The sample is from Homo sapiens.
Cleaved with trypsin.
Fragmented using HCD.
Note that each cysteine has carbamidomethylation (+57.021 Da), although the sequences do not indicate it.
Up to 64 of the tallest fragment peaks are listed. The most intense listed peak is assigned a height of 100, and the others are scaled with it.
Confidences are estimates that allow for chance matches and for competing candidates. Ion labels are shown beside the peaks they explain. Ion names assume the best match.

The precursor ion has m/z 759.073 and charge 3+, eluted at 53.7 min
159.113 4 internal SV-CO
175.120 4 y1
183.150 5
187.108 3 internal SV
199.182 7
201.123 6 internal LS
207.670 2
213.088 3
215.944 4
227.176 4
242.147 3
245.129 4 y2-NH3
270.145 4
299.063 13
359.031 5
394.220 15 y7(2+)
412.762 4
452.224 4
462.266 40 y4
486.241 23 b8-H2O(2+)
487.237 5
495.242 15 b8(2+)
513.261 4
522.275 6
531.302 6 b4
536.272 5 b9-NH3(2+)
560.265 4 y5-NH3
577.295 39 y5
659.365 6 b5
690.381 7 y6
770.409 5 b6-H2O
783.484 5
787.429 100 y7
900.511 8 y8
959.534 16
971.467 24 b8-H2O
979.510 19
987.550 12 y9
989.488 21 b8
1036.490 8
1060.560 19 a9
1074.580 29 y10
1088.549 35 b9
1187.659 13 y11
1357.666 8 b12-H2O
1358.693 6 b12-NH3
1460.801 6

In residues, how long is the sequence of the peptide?
Residue count: 20.

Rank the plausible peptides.
NRLFQENSVLSSLPLN(+0.98)SLSR
Posterior probability: 0.99

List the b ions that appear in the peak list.
b4, b5, b8 and b9.

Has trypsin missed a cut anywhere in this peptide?
Yes, 1; the enzyme did not cut after R2.

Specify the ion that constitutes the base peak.
Assignment for m/z 787.429: y7, i.e. the last 7 residues (PLNSLSR), charge 1+.

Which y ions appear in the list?
y1, y4, y5, y6, y7, y8, y9, y10 and y11.